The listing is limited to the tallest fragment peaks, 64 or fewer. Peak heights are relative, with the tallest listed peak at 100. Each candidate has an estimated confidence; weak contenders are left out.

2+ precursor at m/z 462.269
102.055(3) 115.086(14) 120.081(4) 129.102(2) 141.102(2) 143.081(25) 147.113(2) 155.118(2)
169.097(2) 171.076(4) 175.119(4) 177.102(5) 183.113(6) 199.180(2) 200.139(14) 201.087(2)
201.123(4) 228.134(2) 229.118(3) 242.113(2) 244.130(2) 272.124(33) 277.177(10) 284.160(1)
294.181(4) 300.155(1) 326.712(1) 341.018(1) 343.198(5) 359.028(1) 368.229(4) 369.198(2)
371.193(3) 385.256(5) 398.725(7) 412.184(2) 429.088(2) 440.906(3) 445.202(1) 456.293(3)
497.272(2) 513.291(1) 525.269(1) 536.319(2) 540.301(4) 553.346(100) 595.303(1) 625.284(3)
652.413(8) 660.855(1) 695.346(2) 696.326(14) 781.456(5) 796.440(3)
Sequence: AAEVPAPIR
Certainty: 99%
Formula: C41H70N12O12; Theoretical neutral mass: 922.5236 Da; Bonds covered: 6 of 8; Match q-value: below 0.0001; Order taken from the database: P7-I8
Matched peaks: 175.12: y1+; 385.26: y3+; 456.29: y4+; 553.35: y5+; 277.18: y5++; 652.41: y6+; 326.71: y6++; 781.46: y7+; 143.08: b2+; 272.12: b3+; 371.19: b4+; 368.23: y3-NH3+; 536.32: y5-NH3+; 115.09: a2+; 244.13: a3+; 343.20: a4+; 141.10: int PA-CO; 169.10: int PA; 201.09: int AE; 201.12: int EV-CO; 229.12: int EV; 300.16: int AEV; 102.06: E immonium

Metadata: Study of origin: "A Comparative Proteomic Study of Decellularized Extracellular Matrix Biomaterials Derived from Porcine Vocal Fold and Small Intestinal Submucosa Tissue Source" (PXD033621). The sample was obtained from Sus scrofa. Sample details: material: vocal fold; treatment: decellularized. Protein cleavage by trypsin. Note that the instrument was Orbitrap Fusion.